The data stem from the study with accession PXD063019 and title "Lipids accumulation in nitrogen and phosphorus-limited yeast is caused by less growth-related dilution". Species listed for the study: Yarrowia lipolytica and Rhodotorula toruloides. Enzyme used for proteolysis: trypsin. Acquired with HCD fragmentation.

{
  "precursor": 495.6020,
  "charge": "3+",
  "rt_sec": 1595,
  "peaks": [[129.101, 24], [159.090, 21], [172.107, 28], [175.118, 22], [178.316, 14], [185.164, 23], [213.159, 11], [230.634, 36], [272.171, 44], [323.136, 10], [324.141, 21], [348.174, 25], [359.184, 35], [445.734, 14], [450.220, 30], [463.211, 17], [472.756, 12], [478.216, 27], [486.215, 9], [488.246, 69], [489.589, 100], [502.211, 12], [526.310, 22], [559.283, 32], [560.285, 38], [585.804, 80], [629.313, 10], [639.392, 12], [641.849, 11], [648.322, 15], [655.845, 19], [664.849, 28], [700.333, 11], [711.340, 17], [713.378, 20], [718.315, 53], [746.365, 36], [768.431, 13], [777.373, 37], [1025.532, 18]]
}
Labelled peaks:
175.12 → y(1)
230.63 → y(3)++
359.18 → y(6)++
664.85 → y(12)++
526.31 → b(5)
639.39 → b(6)
768.43 → b(7)
1025.53 → b(10)
655.85 → b(12)++
700.33 → y(6)-NH3
Putative peptide: RALANLEAADRER [99%]
Elemental formula: C60H105N23O21
Error: -0.9 ppm
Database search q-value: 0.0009
Order not shown by the fragments: A2-N5, A8-D10, R11-E12